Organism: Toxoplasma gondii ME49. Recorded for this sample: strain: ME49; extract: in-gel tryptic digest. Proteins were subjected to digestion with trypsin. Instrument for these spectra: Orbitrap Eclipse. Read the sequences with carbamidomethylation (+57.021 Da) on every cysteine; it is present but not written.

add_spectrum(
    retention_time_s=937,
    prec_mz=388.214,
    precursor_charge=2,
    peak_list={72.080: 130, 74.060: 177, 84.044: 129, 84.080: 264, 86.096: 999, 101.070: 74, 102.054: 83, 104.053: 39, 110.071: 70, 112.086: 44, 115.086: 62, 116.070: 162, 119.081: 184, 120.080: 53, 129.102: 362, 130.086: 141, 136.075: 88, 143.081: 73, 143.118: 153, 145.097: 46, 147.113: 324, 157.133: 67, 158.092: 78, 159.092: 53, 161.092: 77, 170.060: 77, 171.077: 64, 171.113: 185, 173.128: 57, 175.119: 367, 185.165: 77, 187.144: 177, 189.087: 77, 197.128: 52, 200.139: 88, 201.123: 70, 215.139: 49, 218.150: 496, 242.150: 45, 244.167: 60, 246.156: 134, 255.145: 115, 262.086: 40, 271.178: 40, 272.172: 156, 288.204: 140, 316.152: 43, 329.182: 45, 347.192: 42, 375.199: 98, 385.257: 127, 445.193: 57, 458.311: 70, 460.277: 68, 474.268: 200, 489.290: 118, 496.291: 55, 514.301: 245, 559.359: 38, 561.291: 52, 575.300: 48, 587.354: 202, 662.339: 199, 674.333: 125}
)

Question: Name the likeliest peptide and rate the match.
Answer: ISDLEAK, 99%

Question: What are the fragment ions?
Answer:
84.044,immonium E-18
84.080,immonium K-17
86.096,immonium L/I
102.054,immonium E
129.102,y1-18
130.086,y1-17
147.113,y1
173.128,a2
200.139,y2-18
201.123,b2
218.150,y2
316.152,b3
329.182,y3-18
347.192,y3
445.193,int SDLE
460.277,y4
575.300,y5
662.339,y6

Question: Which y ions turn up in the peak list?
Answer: y1, y2, y3, y4, y5 and y6.

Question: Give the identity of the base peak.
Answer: That peak, m/z 86.096, is immonium L/I: the immonium ion of leucine or isoleucine.